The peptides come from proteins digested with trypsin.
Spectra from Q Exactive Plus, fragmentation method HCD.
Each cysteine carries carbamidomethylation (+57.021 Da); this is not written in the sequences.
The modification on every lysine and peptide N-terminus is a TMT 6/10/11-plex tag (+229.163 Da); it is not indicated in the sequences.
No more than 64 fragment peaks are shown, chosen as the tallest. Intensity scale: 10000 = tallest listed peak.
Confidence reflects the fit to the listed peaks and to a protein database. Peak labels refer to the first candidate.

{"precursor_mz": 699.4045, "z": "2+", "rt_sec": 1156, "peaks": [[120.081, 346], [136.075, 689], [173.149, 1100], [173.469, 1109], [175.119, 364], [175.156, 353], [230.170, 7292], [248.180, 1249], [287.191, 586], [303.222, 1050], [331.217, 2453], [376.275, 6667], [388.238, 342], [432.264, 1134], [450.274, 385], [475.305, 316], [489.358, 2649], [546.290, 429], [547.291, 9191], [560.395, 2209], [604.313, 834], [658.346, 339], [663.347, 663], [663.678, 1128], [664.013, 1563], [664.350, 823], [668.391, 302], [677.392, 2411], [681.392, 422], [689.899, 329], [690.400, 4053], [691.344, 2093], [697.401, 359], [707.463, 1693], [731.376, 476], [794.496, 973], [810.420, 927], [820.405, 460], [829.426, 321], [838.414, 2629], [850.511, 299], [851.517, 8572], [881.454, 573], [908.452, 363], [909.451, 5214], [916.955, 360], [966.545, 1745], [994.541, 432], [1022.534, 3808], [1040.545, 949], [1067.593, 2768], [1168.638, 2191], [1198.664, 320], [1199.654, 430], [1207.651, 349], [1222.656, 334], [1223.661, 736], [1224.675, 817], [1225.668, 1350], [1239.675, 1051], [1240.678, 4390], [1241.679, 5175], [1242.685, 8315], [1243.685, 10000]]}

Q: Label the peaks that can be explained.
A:
imm. F	120.081
whole tag	230.170
a1	303.222
b1	331.217
y1	376.275
b2	432.264
y2	489.358
b3	547.291
y3	560.395
b4	604.313
a5	663.347
p-H2O²⁺	690.400
b5	691.344
y4	707.463
y5	794.496
a6	810.420
b6-H2O	820.405
b6	838.414
y6	851.517
a7	881.454
b7	909.451
y7	966.545
a8	994.541
b8	1022.534
y8	1067.593

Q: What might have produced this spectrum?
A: TTDGSFAIK - 99%

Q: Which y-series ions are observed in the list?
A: y1, y2, y3, y4, y5, y6, y7 and y8.

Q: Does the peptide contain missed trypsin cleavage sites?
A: No, none.